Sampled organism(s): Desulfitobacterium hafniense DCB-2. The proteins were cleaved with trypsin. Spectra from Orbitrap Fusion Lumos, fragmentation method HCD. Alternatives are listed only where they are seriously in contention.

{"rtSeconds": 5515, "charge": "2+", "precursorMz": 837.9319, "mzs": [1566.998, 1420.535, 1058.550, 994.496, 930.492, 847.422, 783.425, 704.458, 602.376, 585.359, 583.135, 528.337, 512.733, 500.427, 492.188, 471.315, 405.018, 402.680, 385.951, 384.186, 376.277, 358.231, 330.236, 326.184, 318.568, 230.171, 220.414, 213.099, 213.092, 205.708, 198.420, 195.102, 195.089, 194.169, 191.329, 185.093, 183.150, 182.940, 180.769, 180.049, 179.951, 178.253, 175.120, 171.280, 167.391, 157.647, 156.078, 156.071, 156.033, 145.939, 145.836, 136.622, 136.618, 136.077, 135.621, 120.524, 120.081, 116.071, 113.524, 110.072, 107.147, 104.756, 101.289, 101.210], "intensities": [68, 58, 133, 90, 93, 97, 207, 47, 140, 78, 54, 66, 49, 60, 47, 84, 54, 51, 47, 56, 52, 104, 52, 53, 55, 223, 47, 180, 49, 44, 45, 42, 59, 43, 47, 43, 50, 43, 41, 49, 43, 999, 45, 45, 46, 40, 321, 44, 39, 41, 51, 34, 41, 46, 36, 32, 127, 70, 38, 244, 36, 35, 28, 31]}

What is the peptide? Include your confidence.
[TMT6plex]-QIGGM[Oxidation]DFQINLGH
Estimated probability: 99%

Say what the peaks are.
156.078 -> y1; 213.099 -> y2; 326.184 -> y3; 358.231 -> b1; 471.315 -> b2; 528.337 -> b3; 585.359 -> b4; 847.422 -> b6; 994.496 -> b7; 195.089 -> y2-H2O; 783.425 -> b6-CH4SO; 930.492 -> b7-CH4SO; 1058.550 -> b8-CH4SO; 330.236 -> a1; 110.072 -> imm(H); 120.081 -> imm(F); 230.171 -> tag ion

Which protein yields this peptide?
ATP phosphoribosyltransferase regulatory subunit (hisZ, B8FP16), residues 149 to 161.

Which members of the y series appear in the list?
y1, y2 and y3.

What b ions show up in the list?
b1, b2, b3, b4, b6 and b7.